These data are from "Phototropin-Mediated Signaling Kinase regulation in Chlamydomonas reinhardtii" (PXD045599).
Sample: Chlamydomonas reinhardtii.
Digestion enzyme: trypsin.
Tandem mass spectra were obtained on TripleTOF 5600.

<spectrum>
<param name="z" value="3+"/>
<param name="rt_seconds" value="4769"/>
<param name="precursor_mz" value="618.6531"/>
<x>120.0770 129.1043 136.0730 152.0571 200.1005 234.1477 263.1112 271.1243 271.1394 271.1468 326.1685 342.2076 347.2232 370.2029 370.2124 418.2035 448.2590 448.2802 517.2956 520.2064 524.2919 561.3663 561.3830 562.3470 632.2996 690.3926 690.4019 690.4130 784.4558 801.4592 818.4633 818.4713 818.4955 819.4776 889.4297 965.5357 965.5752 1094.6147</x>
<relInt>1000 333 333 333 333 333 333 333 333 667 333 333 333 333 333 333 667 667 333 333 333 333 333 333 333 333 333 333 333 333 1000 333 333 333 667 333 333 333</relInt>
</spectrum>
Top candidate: AQAVFDQEFQEITLSK
Posterior probability: 99%
Mods: none
Molecular formula: C83H128N20O28
Precursor error: +9.0 ppm
Explained intensity: 33%
Cleavages seen: 11 of 15
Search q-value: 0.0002
Protein match: Peroxiredoxin (thioredoxin peroxidase, Q9FE86)
Residues: 55-70
Protein's organism: Chlamydomonas reinhardtii
Order taken from the database: A1-Q2, F5-D6, Q7-E8, S15-K16
Marked peaks: y2 234.1477, y3 347.2232, y4 448.2802, y5 561.3663, y6 690.4019, y7 818.4633, y8 965.5357, b2 200.1005, b3 271.1394, b4 370.2124, b6 632.2996, int. FDQE 520.2064